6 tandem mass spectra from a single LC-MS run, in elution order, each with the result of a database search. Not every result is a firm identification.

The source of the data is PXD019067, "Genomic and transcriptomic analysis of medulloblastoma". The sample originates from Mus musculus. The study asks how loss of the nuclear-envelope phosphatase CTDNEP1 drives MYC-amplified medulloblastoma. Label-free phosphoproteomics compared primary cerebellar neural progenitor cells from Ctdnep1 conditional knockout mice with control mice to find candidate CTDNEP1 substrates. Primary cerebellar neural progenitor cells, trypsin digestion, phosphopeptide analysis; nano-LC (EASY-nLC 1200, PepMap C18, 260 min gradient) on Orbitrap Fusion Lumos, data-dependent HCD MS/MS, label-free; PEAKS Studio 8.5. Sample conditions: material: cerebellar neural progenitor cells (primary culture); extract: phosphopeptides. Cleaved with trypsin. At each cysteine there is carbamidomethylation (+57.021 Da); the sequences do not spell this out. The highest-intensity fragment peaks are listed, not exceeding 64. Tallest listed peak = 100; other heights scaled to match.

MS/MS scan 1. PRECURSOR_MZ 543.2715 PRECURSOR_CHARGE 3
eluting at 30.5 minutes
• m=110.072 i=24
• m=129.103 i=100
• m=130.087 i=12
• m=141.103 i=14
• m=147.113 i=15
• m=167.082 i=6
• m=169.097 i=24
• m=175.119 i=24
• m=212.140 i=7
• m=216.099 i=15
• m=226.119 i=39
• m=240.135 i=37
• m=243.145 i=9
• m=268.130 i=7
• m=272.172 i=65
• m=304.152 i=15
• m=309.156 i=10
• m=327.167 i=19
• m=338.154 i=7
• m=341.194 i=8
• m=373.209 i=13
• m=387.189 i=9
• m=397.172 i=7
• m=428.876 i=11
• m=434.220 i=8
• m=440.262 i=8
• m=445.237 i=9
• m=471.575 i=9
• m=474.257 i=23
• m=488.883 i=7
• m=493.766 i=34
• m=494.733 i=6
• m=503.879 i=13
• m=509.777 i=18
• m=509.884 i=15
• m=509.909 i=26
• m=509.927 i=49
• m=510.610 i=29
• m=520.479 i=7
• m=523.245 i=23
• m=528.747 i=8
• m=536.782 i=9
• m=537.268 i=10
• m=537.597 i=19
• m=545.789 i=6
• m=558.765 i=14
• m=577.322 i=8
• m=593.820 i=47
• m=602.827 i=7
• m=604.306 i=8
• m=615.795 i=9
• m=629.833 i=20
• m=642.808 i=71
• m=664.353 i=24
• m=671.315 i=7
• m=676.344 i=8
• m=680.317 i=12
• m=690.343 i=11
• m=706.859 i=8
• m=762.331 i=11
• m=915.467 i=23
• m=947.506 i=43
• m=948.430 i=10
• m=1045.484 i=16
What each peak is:
- 175.119: y1 +R
- 272.172: y2 +P
- 338.154: y5++ +HVS(ph)
- 762.331: y6 +S
- 948.430: y8 +SV
- 1045.484: y9 +P
- 523.245: y9++
- 558.765: y10++ +A
- 642.808: y12++ +PA
- 428.876: y12+++
- 706.859: y13++ +K
- 471.575: y13+++
- 216.099: b2 +TN
- 545.789: b11++
- 341.194: y3-H3PO4
- 440.262: y4-H3PO4
- 577.322: y5-H3PO4
- 664.353: y6-H3PO4
- 947.506: y9-H3PO4
- 474.257: y9-H3PO4++
- 509.777: y10-H3PO4++
- 593.820: y12-H3PO4++
- 327.167: b3-NH3
- 536.782: b11-H2O++
- 629.833: b13-H3PO4++
- 510.610: precursor-H3PO4+++
- 537.268: precursor-H2O+++
- 537.597: precursor-NH3+++
- 141.103: int. PA-CO
- 169.097: int. PA
- 240.135: int. PAA
- 243.145: int. NK
- 110.072: H immonium
Sequences that fit:
#1 TNKPAAPSVSHVS(ph)PR (secure)
Calculated mass: 1626.7879 Da
Backbone bonds with an ion: 10 of 14
From protein: ATR-interacting protein (Atrip, Q8BMG1)

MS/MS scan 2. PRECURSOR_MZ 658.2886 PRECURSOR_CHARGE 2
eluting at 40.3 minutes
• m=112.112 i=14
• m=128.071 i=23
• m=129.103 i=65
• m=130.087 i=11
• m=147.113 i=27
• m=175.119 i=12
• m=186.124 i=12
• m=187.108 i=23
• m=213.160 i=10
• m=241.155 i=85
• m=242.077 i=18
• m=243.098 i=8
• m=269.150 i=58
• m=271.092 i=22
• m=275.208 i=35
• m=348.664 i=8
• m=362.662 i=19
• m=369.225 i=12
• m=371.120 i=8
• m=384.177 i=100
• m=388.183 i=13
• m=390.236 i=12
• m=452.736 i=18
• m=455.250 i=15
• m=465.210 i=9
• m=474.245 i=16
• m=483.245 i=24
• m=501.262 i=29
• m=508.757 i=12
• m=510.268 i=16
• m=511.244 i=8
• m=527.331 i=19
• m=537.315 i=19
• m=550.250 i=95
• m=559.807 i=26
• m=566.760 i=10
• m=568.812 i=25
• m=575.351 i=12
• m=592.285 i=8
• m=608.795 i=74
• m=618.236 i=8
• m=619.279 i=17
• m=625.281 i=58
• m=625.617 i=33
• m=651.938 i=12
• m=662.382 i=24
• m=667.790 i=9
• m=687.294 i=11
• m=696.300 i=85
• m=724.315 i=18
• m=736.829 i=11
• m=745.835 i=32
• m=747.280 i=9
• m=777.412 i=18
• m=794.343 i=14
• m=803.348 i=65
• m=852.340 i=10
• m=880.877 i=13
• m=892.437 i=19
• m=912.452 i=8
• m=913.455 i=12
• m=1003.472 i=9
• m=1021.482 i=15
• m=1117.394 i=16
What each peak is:
- 175.119: y1 +R
- 369.225: y3 +PP
- 537.315: y5 +PA
- 550.250: y11++
- 687.294: y6-NH3
- 452.736: y10-H3PO4++
- 501.262: y11-H3PO4++
Sequences that fit:
#1 SEPPGSGS(ph)PAPPR (uncertain)
#2 SEPPGS(ph)GSPAPPR (outside chance)
From protein: G patch domain-containing protein 8 (Gpatch8, A2A6A1)

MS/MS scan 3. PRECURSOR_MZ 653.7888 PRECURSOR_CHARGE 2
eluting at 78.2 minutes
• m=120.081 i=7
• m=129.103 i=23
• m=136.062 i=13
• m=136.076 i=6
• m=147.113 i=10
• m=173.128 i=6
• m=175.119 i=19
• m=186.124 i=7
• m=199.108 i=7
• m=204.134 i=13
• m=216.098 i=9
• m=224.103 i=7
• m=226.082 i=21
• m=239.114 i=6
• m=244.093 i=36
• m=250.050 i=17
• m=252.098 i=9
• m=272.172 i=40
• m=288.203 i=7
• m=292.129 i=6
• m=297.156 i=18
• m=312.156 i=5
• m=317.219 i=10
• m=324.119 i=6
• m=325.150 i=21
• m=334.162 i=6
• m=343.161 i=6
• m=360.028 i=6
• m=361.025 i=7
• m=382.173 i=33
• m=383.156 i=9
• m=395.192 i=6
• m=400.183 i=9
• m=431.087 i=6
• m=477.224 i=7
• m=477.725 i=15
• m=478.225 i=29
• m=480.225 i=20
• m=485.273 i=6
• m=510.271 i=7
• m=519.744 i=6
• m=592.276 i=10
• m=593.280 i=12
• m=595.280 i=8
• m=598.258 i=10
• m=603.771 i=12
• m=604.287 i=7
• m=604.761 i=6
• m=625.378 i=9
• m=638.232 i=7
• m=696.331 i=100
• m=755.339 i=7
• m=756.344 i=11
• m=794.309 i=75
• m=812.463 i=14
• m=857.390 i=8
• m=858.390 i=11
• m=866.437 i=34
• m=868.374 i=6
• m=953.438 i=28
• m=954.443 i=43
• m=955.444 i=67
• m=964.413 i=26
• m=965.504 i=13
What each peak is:
- 175.119: y1 +R
- 272.172: y2 +P
- 794.309: y6
- 964.413: y8 +GL
- 244.093: b2 +EN
- 343.161: b3 +V
- 400.183: b4 +G
- 696.331: y6-H3PO4
- 866.437: y8-H3PO4
- 965.504: y9-H3PO4
- 226.082: b2-H2O
- 325.150: b3-H2O
- 382.173: b4-H2O
- 383.156: b4-NH3
- 216.098: a2
Sequences that fit:
#1 ENVGLPEES(ph)PR (secure)
Calculated mass: 1305.5602 Da
Backbone bonds with an ion: 6 of 10
From protein: Protein ELYS (Ahctf1, Q8CJF7)

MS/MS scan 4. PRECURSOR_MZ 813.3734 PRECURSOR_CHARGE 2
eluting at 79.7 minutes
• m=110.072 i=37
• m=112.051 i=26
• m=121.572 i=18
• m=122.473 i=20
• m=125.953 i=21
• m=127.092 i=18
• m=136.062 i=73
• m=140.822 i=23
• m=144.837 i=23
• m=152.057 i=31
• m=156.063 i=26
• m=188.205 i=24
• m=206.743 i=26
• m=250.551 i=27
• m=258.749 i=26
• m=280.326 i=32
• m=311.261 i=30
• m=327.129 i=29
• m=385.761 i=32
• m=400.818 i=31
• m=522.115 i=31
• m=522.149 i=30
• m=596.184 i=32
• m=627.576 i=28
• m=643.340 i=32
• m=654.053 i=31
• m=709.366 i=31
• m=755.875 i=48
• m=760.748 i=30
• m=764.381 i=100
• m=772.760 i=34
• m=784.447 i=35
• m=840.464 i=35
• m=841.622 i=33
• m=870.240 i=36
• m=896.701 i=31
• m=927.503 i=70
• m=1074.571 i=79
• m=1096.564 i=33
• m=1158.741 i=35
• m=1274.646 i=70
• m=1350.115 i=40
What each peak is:
- 840.464: y7
- 927.503: y8 +S
- 1074.571: y9 +F
- 1274.646: y11 +AE
- 764.381: precursor-H3PO4++
- 110.072: H immonium
Sequences that fit:
#1 S(ph)SPAEFSSSQHLLR (favoured)
#2 SS(ph)PAEFSSSQHLLR (outside chance)
From protein: GRB2-associated-binding protein 2 (Gab2, Q9Z1S8)

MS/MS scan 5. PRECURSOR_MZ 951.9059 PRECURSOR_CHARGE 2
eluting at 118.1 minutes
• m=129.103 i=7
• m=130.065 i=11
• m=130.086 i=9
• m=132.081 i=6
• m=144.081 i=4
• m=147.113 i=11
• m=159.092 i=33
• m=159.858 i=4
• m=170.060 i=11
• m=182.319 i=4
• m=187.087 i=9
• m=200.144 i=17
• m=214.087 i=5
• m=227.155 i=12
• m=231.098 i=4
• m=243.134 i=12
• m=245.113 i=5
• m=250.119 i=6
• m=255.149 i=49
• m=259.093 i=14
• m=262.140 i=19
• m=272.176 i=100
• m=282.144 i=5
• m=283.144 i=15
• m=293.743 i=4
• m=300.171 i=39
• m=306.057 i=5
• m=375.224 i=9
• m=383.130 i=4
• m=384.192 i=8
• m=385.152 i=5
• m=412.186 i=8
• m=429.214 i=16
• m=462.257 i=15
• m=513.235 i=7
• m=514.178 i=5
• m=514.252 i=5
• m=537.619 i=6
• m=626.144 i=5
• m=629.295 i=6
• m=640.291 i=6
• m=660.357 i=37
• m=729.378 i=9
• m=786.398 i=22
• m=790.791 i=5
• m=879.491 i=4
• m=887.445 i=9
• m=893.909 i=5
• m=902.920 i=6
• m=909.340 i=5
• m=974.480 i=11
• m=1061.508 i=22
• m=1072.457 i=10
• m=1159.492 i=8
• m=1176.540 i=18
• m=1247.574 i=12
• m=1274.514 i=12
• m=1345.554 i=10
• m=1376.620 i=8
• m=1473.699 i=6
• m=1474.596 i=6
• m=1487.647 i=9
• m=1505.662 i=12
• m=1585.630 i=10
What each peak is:
- 147.113: y1 +K
- 262.140: y2 +D
- 375.224: y3 +I
- 462.257: y4 +S
- 660.357: y6 +PT
- 1072.457: y10
- 1159.492: y11 +S
- 1274.514: y12 +D
- 1345.554: y13 +A
- 1474.596: y14 +E
- 300.171: b2 +WL
- 429.214: b3 +E
- 629.295: b5 +EA
- 129.103: y1-H2O
- 130.086: y1-NH3
- 245.113: y2-NH3
- 729.378: y7-H3PO4
- 786.398: y8-H3PO4
- 887.445: y9-H3PO4
- 974.480: y10-H3PO4
- 1061.508: y11-H3PO4
- 1176.540: y12-H3PO4
- 1247.574: y13-H3PO4
- 1376.620: y14-H3PO4
- 1505.662: y15-H3PO4
- 1585.630: y15-H2O
- 272.176: a2
- 902.920: precursor-H3PO4++
- 231.098: int. EE-CO
- 243.134: int. LE
- 259.093: int. EE
- 514.252: int. PTSID
- 159.092: W immonium
Sequences that fit:
#1 WLEEADSSTGS(ph)PTSIDK (secure)
Calculated mass: 1901.7932 Da
Backbone bonds with an ion: 11 of 16

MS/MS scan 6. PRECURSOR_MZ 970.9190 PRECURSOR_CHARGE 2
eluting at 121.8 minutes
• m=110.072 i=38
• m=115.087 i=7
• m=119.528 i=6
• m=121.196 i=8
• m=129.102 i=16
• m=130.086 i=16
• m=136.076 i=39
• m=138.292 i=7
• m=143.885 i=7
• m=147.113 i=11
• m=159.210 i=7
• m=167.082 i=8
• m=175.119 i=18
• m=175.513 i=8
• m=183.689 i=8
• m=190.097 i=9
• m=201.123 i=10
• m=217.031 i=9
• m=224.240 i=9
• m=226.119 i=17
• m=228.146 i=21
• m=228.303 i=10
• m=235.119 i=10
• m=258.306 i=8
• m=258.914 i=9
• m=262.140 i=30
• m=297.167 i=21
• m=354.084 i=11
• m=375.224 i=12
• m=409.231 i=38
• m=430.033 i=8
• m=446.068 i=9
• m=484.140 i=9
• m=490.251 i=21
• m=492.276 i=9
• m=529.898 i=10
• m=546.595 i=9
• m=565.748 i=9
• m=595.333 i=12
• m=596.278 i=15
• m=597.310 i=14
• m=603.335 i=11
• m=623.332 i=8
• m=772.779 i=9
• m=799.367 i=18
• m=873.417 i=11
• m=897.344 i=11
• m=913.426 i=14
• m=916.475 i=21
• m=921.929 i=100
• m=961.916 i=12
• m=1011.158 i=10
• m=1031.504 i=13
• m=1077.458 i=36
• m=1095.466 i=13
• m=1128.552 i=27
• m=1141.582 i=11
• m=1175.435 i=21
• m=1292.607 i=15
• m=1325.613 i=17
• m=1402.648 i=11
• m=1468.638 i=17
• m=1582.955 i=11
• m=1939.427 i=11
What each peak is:
- 147.113: y1 +K
- 262.140: y2 +D
- 375.224: y3 +L
- 490.251: y4 +D
- 603.335: y5 +L
- 1402.648: y12
- 228.146: b2 +RA
- 897.344: b9
- 1175.435: b11 +YD
- 129.102: y1-H2O
- 130.086: y1-NH3
- 297.167: b3-H3PO4
- 597.310: b7-H3PO4
- 799.367: b9-H3PO4
- 1077.458: b11-H3PO4
- 1468.638: b14-H3PO4
- 921.929: precursor-H3PO4++
- 961.916: precursor-H2O++
- 136.076: Y immonium
Sequences that fit:
#1 RAS(ph)GSGVSDYDYLDLDK (favoured)
#2 RASGS(ph)GVSDYDYLDLDK (outside chance)
From protein: E3 ubiquitin-protein ligase TRIM9 (Trim9, Q8C7M3)